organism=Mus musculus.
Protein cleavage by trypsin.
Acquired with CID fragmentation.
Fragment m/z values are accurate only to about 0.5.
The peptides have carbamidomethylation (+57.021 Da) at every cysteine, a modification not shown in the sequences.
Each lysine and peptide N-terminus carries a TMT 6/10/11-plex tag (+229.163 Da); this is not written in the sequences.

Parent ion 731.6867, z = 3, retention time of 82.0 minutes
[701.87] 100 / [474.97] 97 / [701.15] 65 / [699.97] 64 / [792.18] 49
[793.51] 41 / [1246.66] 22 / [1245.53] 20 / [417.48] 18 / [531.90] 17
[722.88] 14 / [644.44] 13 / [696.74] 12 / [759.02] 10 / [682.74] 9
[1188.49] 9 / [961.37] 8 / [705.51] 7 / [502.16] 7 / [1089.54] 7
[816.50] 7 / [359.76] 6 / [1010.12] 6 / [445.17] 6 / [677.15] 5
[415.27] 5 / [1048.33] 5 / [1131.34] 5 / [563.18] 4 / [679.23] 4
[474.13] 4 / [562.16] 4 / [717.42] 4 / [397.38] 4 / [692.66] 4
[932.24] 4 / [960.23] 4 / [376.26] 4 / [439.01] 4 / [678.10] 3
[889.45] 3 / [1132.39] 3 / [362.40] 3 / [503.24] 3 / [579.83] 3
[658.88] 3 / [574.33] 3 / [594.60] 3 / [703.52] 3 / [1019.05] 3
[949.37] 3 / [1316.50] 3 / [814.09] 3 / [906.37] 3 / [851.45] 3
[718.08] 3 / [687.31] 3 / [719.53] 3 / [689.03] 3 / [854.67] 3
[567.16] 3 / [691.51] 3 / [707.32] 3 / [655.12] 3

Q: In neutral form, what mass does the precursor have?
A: Result 2192.038 Da; calc: (m/z − 1.00728) × 3.

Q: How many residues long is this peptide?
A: 17 residues long.

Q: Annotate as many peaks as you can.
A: 793.51 -> y7 | 1245.53 -> y11 | 417.48 -> b5++ | 474.97 -> b6++ | 579.83 -> b8++ | 644.44 -> b9++ | 701.15 -> b10++ | 814.09 -> b12++ | 1010.12 -> b16++

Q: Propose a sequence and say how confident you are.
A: RCGDDDPLELPEGTSFR (prob. 0.99)